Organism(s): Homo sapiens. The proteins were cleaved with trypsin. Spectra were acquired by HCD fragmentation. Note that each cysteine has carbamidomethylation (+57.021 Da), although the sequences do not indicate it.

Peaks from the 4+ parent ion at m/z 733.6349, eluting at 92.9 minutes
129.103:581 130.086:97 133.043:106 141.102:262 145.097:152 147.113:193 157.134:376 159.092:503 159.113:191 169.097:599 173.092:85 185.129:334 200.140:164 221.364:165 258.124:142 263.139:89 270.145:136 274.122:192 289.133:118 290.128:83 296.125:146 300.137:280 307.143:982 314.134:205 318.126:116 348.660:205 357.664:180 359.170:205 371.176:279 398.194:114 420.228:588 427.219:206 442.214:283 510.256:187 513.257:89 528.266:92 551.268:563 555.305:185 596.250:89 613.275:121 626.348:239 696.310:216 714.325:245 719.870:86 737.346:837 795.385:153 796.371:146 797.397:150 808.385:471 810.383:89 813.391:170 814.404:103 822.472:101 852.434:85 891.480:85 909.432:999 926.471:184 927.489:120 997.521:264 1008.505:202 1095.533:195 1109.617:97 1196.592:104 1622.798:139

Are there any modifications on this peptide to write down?
The answer is no.

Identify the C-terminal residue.
Lysine, i.e. K.

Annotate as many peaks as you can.
147.113  y1+
307.143  y2+
420.228  y3+
551.268  y4+
737.346  y5+
808.385  y6+
909.432  y7+
1008.505  y8+
1095.533  y9+
1196.592  y10+
1622.798  y14+
185.129  b2+
797.397  b9+
997.521  b11+
129.103  y1-H2O+
130.086  y1-NH3+
289.133  y2-H2O+
157.134  a2+
141.102  AP-CO internal
145.097  TA-CO internal
169.097  AP internal
173.092  TA internal
200.140  AK internal
258.124  AW internal
274.122  LC internal
296.125  PSE-H2O internal
300.137  PAM internal
314.134  PSE internal
318.126  WM internal
359.170  TAW internal
371.176  APAM internal
427.219  PSEL internal
442.214  PAMAA internal
528.266  PSELT internal
133.043  immonium C(cam)
159.092  immonium W

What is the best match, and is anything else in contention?
IAPAMAAGNTVIAKPSELTSVTAWMLCK
Match confidence: firm